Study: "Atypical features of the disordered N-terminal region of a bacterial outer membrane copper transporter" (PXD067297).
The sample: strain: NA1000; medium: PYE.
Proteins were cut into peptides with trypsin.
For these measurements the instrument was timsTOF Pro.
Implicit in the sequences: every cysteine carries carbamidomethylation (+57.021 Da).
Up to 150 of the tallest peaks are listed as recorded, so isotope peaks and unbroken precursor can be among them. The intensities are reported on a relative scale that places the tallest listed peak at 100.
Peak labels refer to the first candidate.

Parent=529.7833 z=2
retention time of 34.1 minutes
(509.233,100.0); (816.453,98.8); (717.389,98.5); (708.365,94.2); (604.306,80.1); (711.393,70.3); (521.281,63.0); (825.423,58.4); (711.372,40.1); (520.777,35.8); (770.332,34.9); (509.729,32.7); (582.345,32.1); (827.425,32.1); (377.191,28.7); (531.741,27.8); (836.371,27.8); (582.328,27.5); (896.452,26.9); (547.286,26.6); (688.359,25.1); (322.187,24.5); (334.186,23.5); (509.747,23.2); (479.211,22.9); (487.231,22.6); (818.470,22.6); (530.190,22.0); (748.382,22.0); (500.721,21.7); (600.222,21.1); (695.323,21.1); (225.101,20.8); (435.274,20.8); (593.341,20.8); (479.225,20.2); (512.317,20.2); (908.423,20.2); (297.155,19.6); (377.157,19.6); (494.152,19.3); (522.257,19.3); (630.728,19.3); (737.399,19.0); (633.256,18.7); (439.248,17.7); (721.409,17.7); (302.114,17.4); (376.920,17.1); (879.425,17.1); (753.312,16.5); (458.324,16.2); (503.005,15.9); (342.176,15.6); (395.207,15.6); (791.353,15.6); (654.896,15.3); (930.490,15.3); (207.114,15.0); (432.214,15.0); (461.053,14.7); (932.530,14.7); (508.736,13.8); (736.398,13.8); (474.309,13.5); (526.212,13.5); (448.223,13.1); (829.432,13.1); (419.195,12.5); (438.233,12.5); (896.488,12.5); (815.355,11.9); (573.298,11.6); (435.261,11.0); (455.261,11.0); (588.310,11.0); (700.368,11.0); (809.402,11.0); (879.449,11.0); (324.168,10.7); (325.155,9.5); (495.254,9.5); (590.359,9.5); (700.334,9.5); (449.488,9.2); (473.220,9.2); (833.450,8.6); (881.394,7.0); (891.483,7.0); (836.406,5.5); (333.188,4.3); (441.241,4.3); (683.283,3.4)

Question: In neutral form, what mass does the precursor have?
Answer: It comes to 1057.552 Da, via (m/z − 1.00728) × 2.

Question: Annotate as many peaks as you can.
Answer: 333.188 is y2 | 448.223 is y3 | 547.286 is y4 | 604.306 is y5 | 717.389 is y6 | 816.453 is y7 | 930.490 is y8 | 342.176 is b3 | 455.261 is b4 | 700.368 is y6-NH3 | 225.101 is b2-H2O | 324.168 is b3-H2O | 325.155 is b3-NH3 | 438.233 is b4-NH3 | 495.254 is b5-NH3 | 593.341 is b6-H2O | 708.365 is b7-H2O | 520.777 is precursor-H2O++ | 521.281 is precursor-NH3++

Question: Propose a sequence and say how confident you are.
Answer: QNVLGVDWK
Reliability: confident

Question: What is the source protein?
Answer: Outer membrane protein (CCNA_03609, A0A0H3CCM9), residues 366 to 374.